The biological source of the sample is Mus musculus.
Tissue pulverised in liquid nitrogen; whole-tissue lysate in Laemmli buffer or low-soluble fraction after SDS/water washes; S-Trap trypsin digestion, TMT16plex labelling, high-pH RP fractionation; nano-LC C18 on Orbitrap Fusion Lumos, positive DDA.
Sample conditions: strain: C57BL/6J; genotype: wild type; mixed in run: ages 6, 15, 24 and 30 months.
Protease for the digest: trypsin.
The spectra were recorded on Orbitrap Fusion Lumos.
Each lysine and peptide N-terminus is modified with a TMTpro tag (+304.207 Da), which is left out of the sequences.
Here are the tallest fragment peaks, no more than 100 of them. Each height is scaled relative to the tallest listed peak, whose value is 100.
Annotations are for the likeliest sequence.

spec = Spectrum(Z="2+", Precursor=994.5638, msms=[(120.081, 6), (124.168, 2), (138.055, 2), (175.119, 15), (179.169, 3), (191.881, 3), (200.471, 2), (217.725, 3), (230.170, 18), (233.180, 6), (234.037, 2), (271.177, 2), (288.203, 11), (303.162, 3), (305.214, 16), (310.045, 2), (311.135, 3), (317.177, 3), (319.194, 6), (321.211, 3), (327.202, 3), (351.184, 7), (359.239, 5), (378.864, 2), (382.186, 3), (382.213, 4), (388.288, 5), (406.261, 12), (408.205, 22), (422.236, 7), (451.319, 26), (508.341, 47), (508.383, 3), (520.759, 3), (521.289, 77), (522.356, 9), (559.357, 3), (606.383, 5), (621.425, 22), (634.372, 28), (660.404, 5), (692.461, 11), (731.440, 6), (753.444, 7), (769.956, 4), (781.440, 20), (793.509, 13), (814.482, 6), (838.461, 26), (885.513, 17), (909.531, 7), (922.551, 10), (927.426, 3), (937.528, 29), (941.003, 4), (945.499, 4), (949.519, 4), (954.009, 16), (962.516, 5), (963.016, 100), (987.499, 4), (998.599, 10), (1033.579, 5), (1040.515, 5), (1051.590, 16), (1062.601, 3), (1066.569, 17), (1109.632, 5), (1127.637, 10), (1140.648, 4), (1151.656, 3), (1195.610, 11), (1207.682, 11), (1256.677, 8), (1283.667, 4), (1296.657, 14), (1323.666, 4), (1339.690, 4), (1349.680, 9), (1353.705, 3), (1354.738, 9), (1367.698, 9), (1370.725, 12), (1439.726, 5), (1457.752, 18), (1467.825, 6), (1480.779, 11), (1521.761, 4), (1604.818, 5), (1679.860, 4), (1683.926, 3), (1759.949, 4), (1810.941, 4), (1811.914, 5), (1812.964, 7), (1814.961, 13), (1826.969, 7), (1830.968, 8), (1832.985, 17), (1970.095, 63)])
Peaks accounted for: y1 +K = 451.319, y2 +G = 508.341, y3 +I = 621.425, y4 +A = 692.461, y5 +T = 793.509, y6 +E = 922.551, y7 +E = 1051.590, y9 +GV = 1207.682, y11 +IF = 1467.825, b1 +T = 406.261, b2 +D = 521.289, b3 +I = 634.372, b4 +F = 781.440, b5 +G = 838.461, b6 +V = 937.528, b7 +E = 1066.569, b8 +E = 1195.610, b9 +T = 1296.657, b10 +A = 1367.698, b11 +I = 1480.779, y7-H2O = 1033.579, b10-H2O = 1349.680, a3 = 606.383, a4 = 753.444, a6 = 909.531, Imm-F = 120.081, intact tag = 305.214
Proposed sequence: TDIFGVEETAIGK 99%
PTMs: only the fixed ones | Calculated mass: 1987.1123 Da | Intensity explained: 44% | Cleavages seen: 12 of 12 | Organism: Mus musculus | Observed mass: 1987.113 Da | Order not fixed by the main ion series: none